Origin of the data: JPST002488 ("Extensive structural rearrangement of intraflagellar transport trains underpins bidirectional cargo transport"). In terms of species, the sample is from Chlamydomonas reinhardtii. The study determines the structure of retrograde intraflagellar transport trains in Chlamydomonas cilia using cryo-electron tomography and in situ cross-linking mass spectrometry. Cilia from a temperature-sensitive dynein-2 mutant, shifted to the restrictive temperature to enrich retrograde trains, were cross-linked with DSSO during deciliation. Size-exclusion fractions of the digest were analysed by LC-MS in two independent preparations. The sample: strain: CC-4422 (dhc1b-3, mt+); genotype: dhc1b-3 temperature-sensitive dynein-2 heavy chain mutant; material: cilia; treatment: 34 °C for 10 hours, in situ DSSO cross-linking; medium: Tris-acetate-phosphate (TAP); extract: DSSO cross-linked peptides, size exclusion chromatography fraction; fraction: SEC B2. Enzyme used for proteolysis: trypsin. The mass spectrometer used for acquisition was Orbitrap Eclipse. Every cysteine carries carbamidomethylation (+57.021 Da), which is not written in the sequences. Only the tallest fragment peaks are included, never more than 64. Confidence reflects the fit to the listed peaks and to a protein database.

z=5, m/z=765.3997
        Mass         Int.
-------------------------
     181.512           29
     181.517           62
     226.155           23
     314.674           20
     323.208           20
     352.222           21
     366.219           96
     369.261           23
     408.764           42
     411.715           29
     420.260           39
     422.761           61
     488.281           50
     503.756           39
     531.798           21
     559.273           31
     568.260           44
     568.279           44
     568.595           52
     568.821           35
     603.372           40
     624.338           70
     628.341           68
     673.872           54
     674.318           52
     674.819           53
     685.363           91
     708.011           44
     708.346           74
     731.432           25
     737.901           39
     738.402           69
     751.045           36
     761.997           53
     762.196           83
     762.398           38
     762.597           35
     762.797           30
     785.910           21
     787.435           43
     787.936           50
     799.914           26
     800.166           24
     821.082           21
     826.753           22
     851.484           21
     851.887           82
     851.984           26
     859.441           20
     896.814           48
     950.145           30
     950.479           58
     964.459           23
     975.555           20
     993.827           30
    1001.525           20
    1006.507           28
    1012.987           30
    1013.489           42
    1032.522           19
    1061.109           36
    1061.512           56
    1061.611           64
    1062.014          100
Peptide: LVRPHQIMSGQVQVKPPPKPEEPDEPSHGPASPTR
Reliability: very high
PTMs: none | Explained intensity: 85% | Cleavages seen: 20 of 34 | From protein: Uncharacterized protein (CHLRE_15g639100v5, A0A2K3CWR1) | Species: Chlamydomonas reinhardtii | Residues the ladder does not order: L1-R3, P4-H5, G10-Q11, P18-K19, P20-E22, P23-D24, P26-S27, P30-R35
Fragment matches: int KP (226.155), y6(2+) (314.674), int KPP (323.208), b6(2+) (366.219), b3 (369.261), y8(2+) (411.715), int KPPP (420.260), b7(2+) (422.761), b8(2+) (488.281), y10(2+) (503.756), b9(2+) (531.798), y11-18(2+) (559.273), y16(3+) (568.260), y11(2+) (568.279), y16(3+) iso1 (568.595), b5 (603.372), b11(2+) (624.338), y6 (628.341), b12(2+) (673.872), y13(2+) (674.318), y13(2+) iso1 (674.819), y7 (685.363), y20(3+) (708.011), y20(3+) iso1 (708.346), b6 (731.432), b13(2+) (737.901), b13(2+) iso1 (738.402), p-17(5+) (761.997), p-17(5+) iso1 (762.196), p-17(5+) iso2 (762.398), p-17(5+) iso3 (762.597), b14(2+) (787.435), b14(2+) iso1 (787.936), b15(2+) (851.484), y16(2+) (851.887), b15(2+) iso1 (851.984), y24(3+) (859.441), b24(3+) (896.814), y27(3+) (950.145), y27(3+) iso1 (950.479), y18(2+) (964.459), b8 (975.555), y28(3+) (993.827), y10 (1006.507), y19(2+) (1012.987), y19(2+) iso1 (1013.489), b19(2+) (1061.109), y20(2+) (1061.512), b19(2+) iso1 (1061.611), y20(2+) iso1 (1062.014)